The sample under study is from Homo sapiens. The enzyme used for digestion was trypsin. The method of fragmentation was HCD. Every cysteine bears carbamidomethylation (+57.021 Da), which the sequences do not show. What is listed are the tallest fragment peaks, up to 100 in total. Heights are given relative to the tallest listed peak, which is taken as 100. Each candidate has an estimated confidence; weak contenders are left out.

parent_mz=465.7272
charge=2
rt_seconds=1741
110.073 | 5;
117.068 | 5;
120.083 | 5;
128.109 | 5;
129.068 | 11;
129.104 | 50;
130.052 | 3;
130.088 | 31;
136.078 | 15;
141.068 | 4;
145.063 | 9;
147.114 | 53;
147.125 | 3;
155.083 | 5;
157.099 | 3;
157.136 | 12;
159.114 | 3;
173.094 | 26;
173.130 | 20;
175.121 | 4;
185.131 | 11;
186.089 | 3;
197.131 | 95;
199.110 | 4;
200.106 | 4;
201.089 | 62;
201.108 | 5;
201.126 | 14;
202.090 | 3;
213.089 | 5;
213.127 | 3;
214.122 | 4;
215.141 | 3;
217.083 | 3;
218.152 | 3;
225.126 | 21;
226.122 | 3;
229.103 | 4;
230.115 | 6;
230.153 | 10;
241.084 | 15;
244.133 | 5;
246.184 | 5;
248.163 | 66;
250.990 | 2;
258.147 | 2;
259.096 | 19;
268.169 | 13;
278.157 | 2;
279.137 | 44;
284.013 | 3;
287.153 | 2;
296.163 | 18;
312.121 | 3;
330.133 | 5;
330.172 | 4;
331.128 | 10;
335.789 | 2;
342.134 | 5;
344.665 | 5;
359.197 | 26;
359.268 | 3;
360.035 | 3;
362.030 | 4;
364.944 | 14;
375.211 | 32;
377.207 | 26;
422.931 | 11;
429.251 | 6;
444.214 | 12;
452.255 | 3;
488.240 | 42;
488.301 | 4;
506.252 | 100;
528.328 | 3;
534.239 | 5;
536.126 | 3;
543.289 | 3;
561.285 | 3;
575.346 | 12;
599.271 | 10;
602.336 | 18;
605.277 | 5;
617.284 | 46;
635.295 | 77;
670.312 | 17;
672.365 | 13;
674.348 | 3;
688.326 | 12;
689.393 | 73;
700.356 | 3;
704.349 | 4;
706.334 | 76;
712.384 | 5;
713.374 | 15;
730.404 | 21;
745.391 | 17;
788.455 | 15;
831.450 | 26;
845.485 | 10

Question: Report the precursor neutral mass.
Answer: Taking the proton mass 1.00728 off the m/z and then multiplying by 2 gives 929.440 Da.

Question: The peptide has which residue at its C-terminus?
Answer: Lysine [K].

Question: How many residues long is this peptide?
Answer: Peptide length = 8 residues.

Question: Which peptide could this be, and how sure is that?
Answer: (pyro)-QLAEEETK
Match confidence: 0.99
Could also be: -

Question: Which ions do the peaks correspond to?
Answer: 506.252 [y4], 197.131 [a2], 635.295 [y5], 706.334 [y6], 248.163 [y2], 201.089 [AE internal], 147.114 [y1], 129.104 [y1-H2O], 617.284 [y5-H2O], 279.137 [b3-NH3], 488.240 [y4-H2O], 130.088 [y1-NH3], 173.094 [AE-CO internal], 359.197 [y3-H2O], 377.207 [y3], 225.126 [b2], 259.096 [EE internal], 296.163 [b3], 241.084 [EE-H2O internal], 268.169 [a3], 688.326 [y6-H2O], 157.136 [LA-CO internal], 185.131 [LA internal], 230.153 [y2-H2O], 330.133 [AEE internal], 344.665 [y6-H2O 2+], 312.121 [AEE-H2O internal]

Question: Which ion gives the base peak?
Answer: Assignment for m/z 506.252: y4, i.e. the last 4 residues (EETK), charge 1+.

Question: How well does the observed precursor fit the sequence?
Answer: Error in ppm: +6.1 (calculated m/z 465.7244).

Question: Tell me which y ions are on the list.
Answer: y1, y2, y3, y4, y5 and y6.